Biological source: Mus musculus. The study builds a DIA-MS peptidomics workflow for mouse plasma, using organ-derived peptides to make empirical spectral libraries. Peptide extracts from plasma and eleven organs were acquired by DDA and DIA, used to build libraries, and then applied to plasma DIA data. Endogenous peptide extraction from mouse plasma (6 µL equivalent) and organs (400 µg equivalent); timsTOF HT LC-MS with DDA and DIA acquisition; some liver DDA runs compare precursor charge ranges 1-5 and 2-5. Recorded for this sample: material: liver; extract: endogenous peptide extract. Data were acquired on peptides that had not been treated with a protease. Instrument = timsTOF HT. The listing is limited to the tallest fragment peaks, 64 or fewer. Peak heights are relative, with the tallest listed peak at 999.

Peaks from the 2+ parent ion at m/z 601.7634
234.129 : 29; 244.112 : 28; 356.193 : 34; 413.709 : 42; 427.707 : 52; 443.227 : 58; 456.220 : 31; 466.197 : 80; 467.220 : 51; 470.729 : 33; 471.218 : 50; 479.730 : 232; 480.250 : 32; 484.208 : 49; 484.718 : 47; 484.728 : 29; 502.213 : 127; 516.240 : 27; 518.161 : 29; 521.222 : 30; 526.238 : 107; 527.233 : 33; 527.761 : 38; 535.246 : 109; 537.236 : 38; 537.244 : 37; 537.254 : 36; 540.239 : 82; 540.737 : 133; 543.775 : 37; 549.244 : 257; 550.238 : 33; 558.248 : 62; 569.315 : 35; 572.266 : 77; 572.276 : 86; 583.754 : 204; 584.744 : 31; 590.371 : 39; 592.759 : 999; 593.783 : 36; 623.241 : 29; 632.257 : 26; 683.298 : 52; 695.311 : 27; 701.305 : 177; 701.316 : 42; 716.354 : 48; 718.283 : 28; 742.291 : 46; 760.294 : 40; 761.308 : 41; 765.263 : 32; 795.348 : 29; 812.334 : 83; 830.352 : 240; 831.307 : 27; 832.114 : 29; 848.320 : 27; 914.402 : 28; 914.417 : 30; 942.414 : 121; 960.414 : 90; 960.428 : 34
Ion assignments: 356.19 y3; 443.23 y4; 572.27 y5; 701.31 y6; 830.35 y7; 479.73 y8 2+; 537.24 y9 2+; 502.21 b4; 760.29 b6; 960.41 b8; 549.24 b9 2+; 683.30 y6-H2O; 812.33 y7-H2O; 470.73 y8-H2O 2+; 471.22 y8-NH3 2+; 484.21 b4-H2O; 742.29 b6-H2O; 942.41 b8-H2O; 540.24 b9-H2O 2+; 540.74 b9-NH3 2+; 592.76 parent-H2O 2+
Call: EDKEEESLHS - 0.99
Modifications: none
Elemental formula: C48H75N13O23
Bonds covered: 9 of 9
Taxon: Mus musculus
Order not fixed by the main ion series: none